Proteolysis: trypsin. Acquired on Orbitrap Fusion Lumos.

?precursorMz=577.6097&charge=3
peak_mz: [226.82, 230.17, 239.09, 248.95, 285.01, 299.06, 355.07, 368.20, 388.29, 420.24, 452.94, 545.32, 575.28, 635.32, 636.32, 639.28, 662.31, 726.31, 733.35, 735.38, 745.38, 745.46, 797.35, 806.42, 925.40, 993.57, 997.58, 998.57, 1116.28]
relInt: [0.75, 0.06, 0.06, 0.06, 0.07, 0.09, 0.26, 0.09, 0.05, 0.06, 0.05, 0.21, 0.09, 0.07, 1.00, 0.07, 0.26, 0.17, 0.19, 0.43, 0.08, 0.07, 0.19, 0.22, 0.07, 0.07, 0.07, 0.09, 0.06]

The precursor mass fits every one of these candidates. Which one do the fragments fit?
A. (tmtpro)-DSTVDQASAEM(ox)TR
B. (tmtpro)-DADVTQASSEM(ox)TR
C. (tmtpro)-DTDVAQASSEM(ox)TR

C

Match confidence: very high, 99%
Interpreted peaks:
- b1, 420.24
- y5-CH4SO, 575.28
- b3, 636.32
- y5, 639.28
- y6-CH4SO, 662.31
- y6, 726.31
- y7-CH4SO, 733.35
- b4, 735.38
- y7, 797.35
- b5, 806.42
- y8, 925.40